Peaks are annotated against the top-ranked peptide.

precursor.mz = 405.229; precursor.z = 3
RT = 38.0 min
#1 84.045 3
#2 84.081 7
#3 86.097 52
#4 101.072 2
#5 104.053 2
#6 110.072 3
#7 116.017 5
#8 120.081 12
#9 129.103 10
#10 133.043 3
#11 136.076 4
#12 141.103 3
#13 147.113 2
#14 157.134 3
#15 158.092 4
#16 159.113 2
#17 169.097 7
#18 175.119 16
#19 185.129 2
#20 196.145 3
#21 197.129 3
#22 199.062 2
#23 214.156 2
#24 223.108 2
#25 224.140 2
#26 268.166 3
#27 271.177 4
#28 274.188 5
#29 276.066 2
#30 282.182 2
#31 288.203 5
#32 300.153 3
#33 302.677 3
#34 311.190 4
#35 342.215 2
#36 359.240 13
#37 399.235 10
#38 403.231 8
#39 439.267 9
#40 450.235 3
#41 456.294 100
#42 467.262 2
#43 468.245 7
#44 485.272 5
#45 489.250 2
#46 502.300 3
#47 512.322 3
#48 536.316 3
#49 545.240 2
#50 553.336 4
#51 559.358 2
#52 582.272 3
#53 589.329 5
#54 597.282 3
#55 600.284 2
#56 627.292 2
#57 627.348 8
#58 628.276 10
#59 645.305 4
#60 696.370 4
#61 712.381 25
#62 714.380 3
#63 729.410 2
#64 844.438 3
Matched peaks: y(1) +R at 175.119; y(2) +I at 288.203; y(3) +A at 359.240; y(4) +P at 456.294; y(6) +C[Carbamidomethyl]L at 729.410; y(7) +D at 844.438; b(4) at 485.272; b(5) +C[Carbamidomethyl] at 645.305; y(1)-NH3 at 158.092; y(2)-NH3 at 271.177; y(3)-NH3 at 342.215; y(4)-NH3 at 439.267; y(6)-NH3 at 712.381; b(2)-H2O at 224.140; b(4)-H2O at 467.262; b(4)-NH3 at 468.245; b(5)-H2O at 627.292; b(5)-NH3 at 628.276; a(1) at 101.072; a(2) at 214.156; int. PA-CO at 141.103; int. AI-CO at 157.134; int. PA at 169.097; int. AI at 185.129; int. DC[Carbamidomethyl] at 276.066; int. LPA at 282.182; immonium Q-NH3 at 84.045; immonium K-NH3 at 84.081; immonium L/I at 86.097; immonium C(cam) at 133.043
Putative IDs:
- QLKDC[Carbamidomethyl]LPAIR | 0.99
Calculated monoisotopic mass: 1212.6649 Da
Cleavages seen: 7 of 9
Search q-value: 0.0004
Neutral mass: 1212.665 Da
Likely also present: RLEIDSVEVR/3 at m/z 405.89, with y(2) at 274.188; b(3) at 399.235; y(3) at 403.231; y(4) at 502.300; b(4) at 512.322; y(5) at 589.329; b(5) at 627.348; b(6) at 714.380

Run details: Experimental condition: organism: Treponema phagedenis; material: cell pellet. The protease used was trypsin. Spectrometer: Q Exactive.